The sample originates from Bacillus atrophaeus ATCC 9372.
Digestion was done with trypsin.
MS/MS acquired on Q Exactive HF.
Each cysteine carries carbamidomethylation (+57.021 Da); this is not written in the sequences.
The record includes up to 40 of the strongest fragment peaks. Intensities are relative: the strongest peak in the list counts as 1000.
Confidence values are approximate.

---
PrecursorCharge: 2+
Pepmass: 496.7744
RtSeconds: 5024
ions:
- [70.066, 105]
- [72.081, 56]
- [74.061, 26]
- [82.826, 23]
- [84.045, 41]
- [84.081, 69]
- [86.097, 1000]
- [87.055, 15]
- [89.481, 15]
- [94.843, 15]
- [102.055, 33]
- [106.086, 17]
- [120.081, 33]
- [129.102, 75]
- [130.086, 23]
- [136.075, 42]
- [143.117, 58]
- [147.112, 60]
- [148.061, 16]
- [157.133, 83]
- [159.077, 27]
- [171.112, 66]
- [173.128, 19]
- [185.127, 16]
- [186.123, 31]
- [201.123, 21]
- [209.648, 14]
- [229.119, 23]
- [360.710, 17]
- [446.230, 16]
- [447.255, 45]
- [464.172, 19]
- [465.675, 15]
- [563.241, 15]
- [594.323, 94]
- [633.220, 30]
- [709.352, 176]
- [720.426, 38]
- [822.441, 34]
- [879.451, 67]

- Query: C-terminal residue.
  K, lysine.

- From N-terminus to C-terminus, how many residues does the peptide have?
  9 residues long.

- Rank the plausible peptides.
  * LGIDFSNVK (prob. 0.99)

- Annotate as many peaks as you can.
  72.081 Imm-V, 84.081 Imm-K-NH3, 86.097 Imm-L/I, 87.055 Imm-N, 120.081 Imm-F, 129.102 y1-H2O, 130.086 y1-NH3, 143.117 a2, 147.112 y1, 171.112 b2, 201.123 int. ID-CO, 229.119 int. ID, 447.255 y4, 594.323 y5, 709.352 y6, 822.441 y7, 879.451 y8